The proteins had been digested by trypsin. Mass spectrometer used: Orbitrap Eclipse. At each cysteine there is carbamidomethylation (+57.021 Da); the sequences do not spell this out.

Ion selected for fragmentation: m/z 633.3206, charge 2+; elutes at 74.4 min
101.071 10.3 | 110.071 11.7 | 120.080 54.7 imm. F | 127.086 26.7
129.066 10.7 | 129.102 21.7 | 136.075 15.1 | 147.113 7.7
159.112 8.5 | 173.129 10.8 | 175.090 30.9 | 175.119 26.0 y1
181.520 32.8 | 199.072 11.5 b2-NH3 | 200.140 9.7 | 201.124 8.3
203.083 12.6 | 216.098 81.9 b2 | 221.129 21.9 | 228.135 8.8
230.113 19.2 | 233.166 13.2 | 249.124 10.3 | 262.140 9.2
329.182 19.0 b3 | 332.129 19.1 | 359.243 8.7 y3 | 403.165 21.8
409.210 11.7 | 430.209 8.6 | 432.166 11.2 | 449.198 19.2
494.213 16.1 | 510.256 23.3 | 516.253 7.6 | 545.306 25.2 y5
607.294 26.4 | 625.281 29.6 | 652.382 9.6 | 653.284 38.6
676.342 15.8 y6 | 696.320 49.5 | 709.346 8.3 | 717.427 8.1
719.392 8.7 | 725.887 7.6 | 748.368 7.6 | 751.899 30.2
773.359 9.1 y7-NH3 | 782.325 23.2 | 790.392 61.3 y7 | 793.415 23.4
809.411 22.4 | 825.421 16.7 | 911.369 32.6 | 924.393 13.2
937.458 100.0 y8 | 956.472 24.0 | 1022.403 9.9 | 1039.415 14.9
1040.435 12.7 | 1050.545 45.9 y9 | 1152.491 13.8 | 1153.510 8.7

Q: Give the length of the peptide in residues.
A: 11 residues in total.

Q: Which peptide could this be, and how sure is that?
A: TNIFNMGEIAR, probability 99%
Looks chimeric with: KSM(ox)MIM(ox)TSFIADTFDK, 3+, precursor 633.30. Ions: y1 147.113, y2 262.140, y3 409.210, b4 494.213, y4 510.256, b5 607.294, y5 625.281, y6 696.320, y7 809.411, y8 956.472